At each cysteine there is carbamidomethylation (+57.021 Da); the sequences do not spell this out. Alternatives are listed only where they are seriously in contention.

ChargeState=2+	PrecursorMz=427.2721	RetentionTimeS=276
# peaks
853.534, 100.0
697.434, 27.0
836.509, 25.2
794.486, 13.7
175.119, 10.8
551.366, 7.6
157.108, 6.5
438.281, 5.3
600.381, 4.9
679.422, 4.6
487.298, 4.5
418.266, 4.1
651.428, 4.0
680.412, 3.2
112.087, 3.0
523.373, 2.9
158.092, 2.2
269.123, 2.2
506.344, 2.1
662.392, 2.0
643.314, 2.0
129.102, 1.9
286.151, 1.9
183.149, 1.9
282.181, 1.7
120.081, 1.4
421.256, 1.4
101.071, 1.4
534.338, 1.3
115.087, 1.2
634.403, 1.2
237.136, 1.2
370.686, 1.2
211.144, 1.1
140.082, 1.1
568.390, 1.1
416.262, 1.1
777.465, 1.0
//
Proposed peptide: RPLALQR
Certainty: 99%
Modifications: none | Formula: C37H68N14O9 | Calculated monoisotopic mass: 852.5294 Da | Mass error: +0.3 ppm | Intensity explained: 78% | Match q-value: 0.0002 | Measured neutral mass: 852.530 Da
Ions assigned: 853.534 precursor, 697.434 y6, 175.119 y1, 551.366 b5, 157.108 y1-H2O, 438.281 b4, 600.381 y5, 679.422 b6, 487.298 y4, 418.266 precursor-H2O++, 651.428 a6, 680.412 y6-NH3, 112.087 immonium R-NH3, 523.373 a5, 158.092 y1-NH3, 662.392 b6-NH3, 286.151 y2-NH3, 282.181 int(PLA), 421.256 b4-NH3, 101.071 immonium Q, 534.338 b5-NH3, 237.136 b2-NH3, 416.262 y3

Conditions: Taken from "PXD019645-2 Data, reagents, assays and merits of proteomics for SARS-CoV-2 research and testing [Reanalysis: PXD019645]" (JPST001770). The protease used was trypsin. Instrument | Orbitrap Fusion Lumos.